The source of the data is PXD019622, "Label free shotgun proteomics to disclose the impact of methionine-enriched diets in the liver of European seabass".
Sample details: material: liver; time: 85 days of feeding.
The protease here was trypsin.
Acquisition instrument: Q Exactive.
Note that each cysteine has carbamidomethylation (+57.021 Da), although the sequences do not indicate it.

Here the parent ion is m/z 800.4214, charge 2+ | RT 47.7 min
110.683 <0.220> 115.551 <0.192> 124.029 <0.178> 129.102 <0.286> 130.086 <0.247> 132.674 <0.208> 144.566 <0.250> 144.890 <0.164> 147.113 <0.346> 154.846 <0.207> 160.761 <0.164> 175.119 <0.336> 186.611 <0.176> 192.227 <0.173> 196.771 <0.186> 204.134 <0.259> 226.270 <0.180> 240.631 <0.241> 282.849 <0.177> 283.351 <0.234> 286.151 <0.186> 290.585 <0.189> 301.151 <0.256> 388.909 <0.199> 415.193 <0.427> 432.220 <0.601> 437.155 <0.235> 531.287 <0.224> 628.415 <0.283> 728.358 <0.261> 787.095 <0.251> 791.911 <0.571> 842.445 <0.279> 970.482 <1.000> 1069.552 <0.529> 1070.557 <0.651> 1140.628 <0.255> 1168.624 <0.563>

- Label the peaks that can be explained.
  y1 (147.113) | y2 (204.134) | y4 (432.220) | y5 (531.287) | b2 (286.151) | b3 (415.193) | b6 (728.358) | b8 (970.482) | b9 (1069.552) | b10 (1168.624) | y1-H2O (129.102) | y1-NH3 (130.086) | y3-NH3 (301.151) | a10 (1140.628) | precursor-NH3(2+) (791.911) | b9 isotope (1070.557)

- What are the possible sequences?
  1. REEIAEIEVVNNGK	very strong